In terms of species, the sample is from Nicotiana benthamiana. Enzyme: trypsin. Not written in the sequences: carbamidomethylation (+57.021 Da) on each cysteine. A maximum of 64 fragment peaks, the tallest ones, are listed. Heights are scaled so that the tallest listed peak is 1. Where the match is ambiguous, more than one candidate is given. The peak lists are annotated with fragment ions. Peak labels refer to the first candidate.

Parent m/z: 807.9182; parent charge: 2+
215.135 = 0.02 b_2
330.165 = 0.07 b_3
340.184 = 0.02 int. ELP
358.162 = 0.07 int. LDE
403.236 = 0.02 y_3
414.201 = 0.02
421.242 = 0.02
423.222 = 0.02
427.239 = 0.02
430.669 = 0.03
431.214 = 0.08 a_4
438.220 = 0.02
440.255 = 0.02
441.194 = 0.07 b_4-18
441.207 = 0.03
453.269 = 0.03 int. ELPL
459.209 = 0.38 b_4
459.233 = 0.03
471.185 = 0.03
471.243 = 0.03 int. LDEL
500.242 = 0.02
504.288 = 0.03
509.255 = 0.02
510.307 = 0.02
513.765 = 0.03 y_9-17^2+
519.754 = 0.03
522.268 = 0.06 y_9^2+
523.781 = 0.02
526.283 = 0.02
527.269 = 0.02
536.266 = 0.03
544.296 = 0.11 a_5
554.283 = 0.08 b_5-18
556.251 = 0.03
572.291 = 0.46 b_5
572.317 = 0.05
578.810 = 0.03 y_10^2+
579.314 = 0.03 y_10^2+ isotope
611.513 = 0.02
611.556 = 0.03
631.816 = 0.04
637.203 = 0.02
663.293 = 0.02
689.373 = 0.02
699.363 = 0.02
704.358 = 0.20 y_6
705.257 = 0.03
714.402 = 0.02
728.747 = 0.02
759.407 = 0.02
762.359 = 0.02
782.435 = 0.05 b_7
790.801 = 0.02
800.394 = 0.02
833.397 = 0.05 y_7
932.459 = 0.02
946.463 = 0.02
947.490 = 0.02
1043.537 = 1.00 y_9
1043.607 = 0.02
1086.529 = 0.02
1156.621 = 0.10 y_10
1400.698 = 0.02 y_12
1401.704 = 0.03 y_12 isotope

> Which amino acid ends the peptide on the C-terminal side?
R (arginine).

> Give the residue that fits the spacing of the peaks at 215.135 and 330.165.
The gap amounts to 115.030; the matching residue is aspartate (D) at residue mass 115.027.

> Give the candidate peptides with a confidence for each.
TLDELPLEAETVER
Posterior probability: 0.99

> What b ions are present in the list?
b2, b3, b4, b5 and b7.

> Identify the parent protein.
Dynamin-related protein 3A-like (LOC104219314, A0A1U7W200, Nicotiana sylvestris), residues 734 to 747; number of other genes with the same peptide: 2.